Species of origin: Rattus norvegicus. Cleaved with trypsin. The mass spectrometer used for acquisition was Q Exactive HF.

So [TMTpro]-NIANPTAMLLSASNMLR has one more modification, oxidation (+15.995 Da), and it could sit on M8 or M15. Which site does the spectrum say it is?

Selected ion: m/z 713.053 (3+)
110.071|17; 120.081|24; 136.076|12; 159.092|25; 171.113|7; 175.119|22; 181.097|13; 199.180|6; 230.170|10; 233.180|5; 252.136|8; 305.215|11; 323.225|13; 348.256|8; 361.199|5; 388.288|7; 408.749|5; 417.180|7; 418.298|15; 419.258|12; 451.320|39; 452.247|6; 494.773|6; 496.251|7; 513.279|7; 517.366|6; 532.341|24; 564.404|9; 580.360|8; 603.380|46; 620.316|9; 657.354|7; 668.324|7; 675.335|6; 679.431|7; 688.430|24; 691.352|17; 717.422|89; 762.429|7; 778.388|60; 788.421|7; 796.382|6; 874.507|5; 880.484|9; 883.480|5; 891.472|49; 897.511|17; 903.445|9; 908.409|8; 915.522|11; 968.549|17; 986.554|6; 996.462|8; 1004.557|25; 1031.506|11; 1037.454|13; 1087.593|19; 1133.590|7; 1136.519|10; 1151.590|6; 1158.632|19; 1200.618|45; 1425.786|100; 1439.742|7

The peptide is [TMTpro]-NIANPTAM[Oxidation]LLSASNMLR, with the modification on M8. What is seen for y7 at 778.388, y8 at 891.472 and y9 at 1004.557 fits M8 and does not fit M15.

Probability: 99%
Labelled peaks: 717.42 [b4]; 778.39 [y7]; 891.47 [y8]; 603.38 [b3]; 1004.56 [y9]; 532.34 [b2]; 175.12 [y1]; 1158.63 [y11-CH4SO]; 1087.59 [y10-CH4SO]; 691.35 [y6]; 968.55 [b7-H2O]; 897.51 [b6-H2O]; 419.26 [b1]; 305.22 [whole tag]; 915.52 [b6]; 620.32 [y5]; 417.18 [int(PTAM[Oxidation])]; 1133.59 [b8]; 1151.59 [y10]; 986.55 [b7]